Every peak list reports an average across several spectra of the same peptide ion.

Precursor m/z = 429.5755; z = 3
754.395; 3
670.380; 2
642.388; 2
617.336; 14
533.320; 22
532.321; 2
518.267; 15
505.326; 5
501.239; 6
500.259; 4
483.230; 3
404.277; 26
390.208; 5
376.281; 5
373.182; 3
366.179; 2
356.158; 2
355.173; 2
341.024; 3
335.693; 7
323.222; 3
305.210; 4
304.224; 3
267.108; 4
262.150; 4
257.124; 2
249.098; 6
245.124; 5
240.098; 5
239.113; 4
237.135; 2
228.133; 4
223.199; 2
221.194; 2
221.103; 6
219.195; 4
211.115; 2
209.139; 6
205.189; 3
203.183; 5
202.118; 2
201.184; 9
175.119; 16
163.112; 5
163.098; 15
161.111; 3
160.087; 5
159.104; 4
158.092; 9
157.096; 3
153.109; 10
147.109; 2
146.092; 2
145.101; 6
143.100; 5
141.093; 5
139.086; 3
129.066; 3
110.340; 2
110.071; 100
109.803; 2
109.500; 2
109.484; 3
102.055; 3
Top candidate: (itraq8)-VEHVQQSR
Confidence: 0.99
Other possibilities: none
Mods: an iTRAQ 8-plex tag on the N-terminus; Calculated monoisotopic mass: 1285.7046 Da; Matched intensity: 68%; Bonds covered: 7 of 7
Peak assignments: 102.055 immonium E, 110.071 immonium H, 158.092 y1-NH3, 175.119 y1, 209.139 internal HV-CO, 228.133 internal VQ, 237.135 internal HV, 239.113 internal EH-CO, 245.124 y2-NH3, 249.098 internal EH-H2O, 257.124 internal QQ, 262.150 y2, 267.108 internal EH, 305.210 whole tag, 335.693 b3²⁺, 366.179 internal EHV, 373.182 y3-NH3, 376.281 a1, 390.208 y3, 404.277 b1, 500.259 y4-H2O, 501.239 y4-NH3, 505.326 a2, 518.267 y4, 533.320 b2, 617.336 y5, 642.388 a3, 670.380 b3, 754.395 y6

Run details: The sample derives from Arabidopsis thaliana. The data were collected using HCD fragmentation.